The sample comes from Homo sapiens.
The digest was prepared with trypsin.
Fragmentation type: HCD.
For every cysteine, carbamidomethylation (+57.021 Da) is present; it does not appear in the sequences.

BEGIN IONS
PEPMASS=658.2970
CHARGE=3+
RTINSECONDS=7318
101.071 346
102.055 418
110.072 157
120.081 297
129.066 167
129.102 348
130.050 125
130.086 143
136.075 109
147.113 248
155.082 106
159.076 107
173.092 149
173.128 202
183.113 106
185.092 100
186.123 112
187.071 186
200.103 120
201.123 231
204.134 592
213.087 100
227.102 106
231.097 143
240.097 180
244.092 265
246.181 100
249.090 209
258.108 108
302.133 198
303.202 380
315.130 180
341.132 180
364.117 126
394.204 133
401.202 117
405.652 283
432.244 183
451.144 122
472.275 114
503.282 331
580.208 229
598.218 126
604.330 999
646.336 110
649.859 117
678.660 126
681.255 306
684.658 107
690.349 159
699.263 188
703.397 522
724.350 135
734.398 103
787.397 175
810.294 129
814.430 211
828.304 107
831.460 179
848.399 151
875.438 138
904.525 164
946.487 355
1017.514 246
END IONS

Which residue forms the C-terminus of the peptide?
K, lysine.

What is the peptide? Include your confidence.
M[+15.9949]TDSFTEQADQVTAEVGK [high]

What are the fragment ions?
Imm-Q 101.071
Imm-E 102.055
Imm-F 120.081
y1-18 129.102
y1-17 130.086
y1 147.113
internal-TA-18 155.082
internal-AD-28 159.076
internal-TA 173.092
internal-VT-28 173.128
internal-VT-18 183.113
b2-64 185.092
y2-18 186.123
internal-AD 187.071
internal-QA 200.103
internal-VT 201.123
y2 204.134
internal-TE-18 213.087
internal-TE 231.097
internal-EQ-18 240.097
internal-DQ 244.092
b2 249.090
internal-EQ 258.108
internal-TAE 302.133
y3 303.202
internal-QAD 315.130
b3 364.117
internal-VTAE 401.202
y4 432.244
b4 451.144
y5 503.282
b5-18 580.208
b5 598.218
y6 604.330
b6-18 681.255
b6 699.263
y7 703.397
b7-18 810.294
y8-17 814.430
b7 828.304
y8 831.460
y9 946.487
y10 1017.514